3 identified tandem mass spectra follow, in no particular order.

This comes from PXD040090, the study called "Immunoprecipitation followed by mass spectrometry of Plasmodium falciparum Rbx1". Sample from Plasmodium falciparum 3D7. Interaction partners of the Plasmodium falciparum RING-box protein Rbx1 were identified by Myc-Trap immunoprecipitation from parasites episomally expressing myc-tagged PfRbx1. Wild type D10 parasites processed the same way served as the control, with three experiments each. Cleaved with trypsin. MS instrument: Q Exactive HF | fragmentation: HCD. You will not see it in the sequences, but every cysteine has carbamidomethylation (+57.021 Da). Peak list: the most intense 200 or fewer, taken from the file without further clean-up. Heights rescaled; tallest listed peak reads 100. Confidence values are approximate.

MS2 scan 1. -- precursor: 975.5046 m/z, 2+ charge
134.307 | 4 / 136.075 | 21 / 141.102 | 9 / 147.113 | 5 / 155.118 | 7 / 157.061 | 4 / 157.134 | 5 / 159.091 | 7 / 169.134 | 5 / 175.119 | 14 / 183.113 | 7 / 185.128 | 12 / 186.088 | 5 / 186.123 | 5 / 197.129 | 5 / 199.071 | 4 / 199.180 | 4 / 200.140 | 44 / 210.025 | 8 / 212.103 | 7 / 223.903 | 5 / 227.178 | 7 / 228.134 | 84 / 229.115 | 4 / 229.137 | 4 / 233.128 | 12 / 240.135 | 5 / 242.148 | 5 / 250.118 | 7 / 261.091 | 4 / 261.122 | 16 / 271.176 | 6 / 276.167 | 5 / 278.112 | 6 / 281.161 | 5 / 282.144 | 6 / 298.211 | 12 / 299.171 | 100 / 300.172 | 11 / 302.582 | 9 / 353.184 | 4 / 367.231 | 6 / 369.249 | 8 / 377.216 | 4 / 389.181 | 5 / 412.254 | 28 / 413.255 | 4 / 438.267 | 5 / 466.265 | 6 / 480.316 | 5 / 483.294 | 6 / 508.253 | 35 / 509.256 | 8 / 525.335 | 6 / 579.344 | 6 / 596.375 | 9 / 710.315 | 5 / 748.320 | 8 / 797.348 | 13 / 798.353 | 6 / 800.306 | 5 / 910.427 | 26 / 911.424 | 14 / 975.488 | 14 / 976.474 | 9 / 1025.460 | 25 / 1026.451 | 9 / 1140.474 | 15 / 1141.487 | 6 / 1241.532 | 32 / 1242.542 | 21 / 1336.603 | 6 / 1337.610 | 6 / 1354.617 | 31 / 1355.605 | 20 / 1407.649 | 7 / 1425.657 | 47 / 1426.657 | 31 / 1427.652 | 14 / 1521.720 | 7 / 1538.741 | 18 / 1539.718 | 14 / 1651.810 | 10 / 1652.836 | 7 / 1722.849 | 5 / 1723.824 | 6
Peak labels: 175.119 -> y1 +R, 276.167 -> y2 +T, 377.216 -> y3 +T, 508.253 -> y4 +M, 710.315 -> y6 +SD, 797.348 -> y7 +S, 910.427 -> y8 +I, 1025.460 -> y9 +D, 1140.474 -> y10 +D, 1241.532 -> y11 +T, 1354.617 -> y12 +L, 1425.657 -> y13 +A, 1538.741 -> y14 +I, 1651.810 -> y15 +L, 1722.849 -> y16 +A, 228.134 -> b2 +NI, 299.171 -> b3 +A, 412.254 -> b4 +L, 525.335 -> b5 +I, 596.375 -> b6 +A, 1336.603 -> y12-18, 1337.610 -> y12-17, 1407.649 -> y13-18, 1521.720 -> y14-17, 281.161 -> b3-18, 282.144 -> b3-17, 579.344 -> b6-17, 200.140 -> a2, 271.176 -> a3, 157.134 -> int. IA-28, 185.128 -> int. IA, 298.211 -> int. IAL, 369.249 -> int. ALIA, 229.137 -> b2 iso1, 300.172 -> b3 iso1, 413.255 -> b4 iso1, 509.256 -> y4 iso1, 798.353 -> y7 iso1, 911.424 -> y8 iso1, 1141.487 -> y10 iso1, 1242.542 -> y11 iso1, 1426.657 -> y13 iso1, 1427.652 -> y13 iso2
ID: NIALIALTDDISSDMTTR
Probability correct: 0.90
Alternative assignments: none
Modified residues: none; Share of listed intensity explained: 71%; Protein: 26S proteasome regulatory subunit RPN1, putative (PF3D7_0205900, O96153); Peptide ends: one end was not made by the enzyme; Stretches of unproven order: N1-I2, S13-D14

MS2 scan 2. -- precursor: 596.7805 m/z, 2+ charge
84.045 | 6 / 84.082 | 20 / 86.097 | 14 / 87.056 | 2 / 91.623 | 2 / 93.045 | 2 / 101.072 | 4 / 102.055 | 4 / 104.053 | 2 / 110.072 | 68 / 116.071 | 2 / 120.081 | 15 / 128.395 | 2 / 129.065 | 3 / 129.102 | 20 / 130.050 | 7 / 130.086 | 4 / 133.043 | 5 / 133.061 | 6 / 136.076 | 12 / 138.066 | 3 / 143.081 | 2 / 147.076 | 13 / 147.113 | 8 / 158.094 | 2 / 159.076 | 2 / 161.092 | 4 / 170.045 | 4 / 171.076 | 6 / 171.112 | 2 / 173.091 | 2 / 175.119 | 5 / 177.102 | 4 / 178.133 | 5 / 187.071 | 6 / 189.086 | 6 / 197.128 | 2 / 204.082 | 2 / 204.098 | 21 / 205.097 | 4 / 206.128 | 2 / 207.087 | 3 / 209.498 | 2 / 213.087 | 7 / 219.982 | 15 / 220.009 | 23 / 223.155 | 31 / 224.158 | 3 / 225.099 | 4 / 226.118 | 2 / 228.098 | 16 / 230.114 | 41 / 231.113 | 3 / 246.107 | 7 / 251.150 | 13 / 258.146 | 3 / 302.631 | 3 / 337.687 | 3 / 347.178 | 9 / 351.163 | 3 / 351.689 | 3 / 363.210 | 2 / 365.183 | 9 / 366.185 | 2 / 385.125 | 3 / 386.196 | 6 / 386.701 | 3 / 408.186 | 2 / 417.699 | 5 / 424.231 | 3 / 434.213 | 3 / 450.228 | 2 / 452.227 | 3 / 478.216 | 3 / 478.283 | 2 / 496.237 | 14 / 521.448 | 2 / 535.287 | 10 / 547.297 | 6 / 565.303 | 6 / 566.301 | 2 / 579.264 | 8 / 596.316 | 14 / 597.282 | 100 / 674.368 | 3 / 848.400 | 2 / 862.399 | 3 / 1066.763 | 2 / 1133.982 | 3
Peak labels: 133.061 -> y1 +N, 230.114 -> y2 +P, 251.150 -> b2 +HI, 478.283 -> b4 +NI, 351.689 -> b6^2 +SH, 862.399 -> b7 +C, 213.087 -> y2-17, 547.297 -> b5-18, 223.155 -> a2, 452.227 -> int. NISH, 86.097 -> Imm-L/I, 87.056 -> Imm-N, 110.072 -> Imm-H, 133.043 -> Imm-C(cam), 224.158 -> a2 iso1
ID: HINISHCTPN
Probability correct: 0.99
Alternative assignments: none
Modified residues: only the fixed ones; Share of listed intensity explained: 29%; Protein: 26S protease regulatory subunit 8, putative (PF3D7_1248900, Q8I4U5); Peptide ends: one end was not made by the enzyme; Stretches of unproven order: H1-I2, N3-I4, S5-H6

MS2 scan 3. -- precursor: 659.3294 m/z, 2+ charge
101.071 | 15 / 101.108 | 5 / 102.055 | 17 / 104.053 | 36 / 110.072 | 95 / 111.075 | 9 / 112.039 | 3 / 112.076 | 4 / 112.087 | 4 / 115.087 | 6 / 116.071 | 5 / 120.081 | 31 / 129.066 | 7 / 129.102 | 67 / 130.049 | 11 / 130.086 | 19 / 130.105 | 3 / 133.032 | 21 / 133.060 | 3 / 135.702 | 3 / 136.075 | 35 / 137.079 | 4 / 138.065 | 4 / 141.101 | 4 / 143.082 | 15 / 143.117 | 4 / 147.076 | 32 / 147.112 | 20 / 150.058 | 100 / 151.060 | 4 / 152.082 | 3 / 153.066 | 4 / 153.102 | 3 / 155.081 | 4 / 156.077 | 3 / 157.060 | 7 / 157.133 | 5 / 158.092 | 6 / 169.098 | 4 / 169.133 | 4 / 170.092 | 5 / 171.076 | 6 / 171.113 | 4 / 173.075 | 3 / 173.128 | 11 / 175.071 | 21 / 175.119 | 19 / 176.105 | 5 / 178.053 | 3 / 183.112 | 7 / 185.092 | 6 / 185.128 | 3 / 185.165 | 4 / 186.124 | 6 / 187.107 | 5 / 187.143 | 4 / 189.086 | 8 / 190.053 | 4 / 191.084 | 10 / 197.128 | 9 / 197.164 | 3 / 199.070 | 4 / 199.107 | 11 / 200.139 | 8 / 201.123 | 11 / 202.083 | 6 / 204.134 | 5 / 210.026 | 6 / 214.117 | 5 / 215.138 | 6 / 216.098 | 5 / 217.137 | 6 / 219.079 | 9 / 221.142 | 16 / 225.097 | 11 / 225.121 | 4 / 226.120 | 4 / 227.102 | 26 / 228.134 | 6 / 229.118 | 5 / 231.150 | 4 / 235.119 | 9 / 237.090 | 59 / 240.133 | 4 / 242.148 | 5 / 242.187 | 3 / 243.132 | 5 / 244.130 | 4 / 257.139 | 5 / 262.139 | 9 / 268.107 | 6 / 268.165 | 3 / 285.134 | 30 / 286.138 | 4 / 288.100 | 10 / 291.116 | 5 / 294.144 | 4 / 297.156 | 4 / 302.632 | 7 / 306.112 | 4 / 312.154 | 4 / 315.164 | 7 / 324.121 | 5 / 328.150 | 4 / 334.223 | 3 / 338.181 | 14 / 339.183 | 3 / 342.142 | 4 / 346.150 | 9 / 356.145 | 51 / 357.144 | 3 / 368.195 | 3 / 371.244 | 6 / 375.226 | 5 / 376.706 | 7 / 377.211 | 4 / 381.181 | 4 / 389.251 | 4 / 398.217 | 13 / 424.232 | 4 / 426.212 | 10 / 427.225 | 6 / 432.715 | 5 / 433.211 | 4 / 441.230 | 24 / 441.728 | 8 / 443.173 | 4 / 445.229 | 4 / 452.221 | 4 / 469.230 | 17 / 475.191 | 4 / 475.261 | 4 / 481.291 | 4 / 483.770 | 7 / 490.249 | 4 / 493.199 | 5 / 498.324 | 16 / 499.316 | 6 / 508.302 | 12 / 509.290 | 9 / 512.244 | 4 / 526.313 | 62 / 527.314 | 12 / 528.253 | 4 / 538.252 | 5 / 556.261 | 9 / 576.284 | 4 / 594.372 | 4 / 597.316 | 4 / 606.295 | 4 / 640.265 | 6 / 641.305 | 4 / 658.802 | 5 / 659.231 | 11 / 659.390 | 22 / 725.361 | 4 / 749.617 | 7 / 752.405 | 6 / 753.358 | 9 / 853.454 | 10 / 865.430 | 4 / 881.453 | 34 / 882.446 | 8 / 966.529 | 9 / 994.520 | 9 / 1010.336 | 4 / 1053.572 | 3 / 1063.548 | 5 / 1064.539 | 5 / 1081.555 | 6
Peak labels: 150.058 -> y1 +M, 237.090 -> y2 +S, 324.121 -> y3 +S, 242.187 -> b2 +KL, 389.251 -> b3 +F, 526.313 -> b4 +H, 752.405 -> b6 +PE, 376.706 -> b6^2, 881.453 -> b7 +E, 441.230 -> b7^2, 994.520 -> b8 +I, 1081.555 -> b9 +S, 219.079 -> y2-18, 306.112 -> y3-18, 371.244 -> b3-18, 508.302 -> b4-18, 509.290 -> b4-17, 368.195 -> b6-17^2, 432.715 -> b7-17^2, 1063.548 -> b9-18, 1064.539 -> b9-17, 576.284 -> b10-17^2, 101.108 -> a1, 853.454 -> a7, 1053.572 -> a9, 356.145 -> int. PEE, 398.217 -> int. LFH, 469.230 -> int. PEEI, 493.199 -> int. HPEE, 556.261 -> int. PEEIS, 102.055 -> Imm-E, 104.053 -> Imm-M, 110.072 -> Imm-H, 120.081 -> Imm-F, 111.075 -> Imm-H iso1, 151.060 -> y1 iso1, 377.211 -> b6^2 iso1, 441.728 -> b7^2 iso1, 527.314 -> b4 iso1
ID: KLFHPEEISSM
Probability correct: 0.99
Alternative assignments: none
Modified residues: none; Share of listed intensity explained: 42%; Protein: Heat shock 70 kDa protein (P11144); Peptide ends: one end was not made by the enzyme; Stretches of unproven order: K1-L2, P5-E6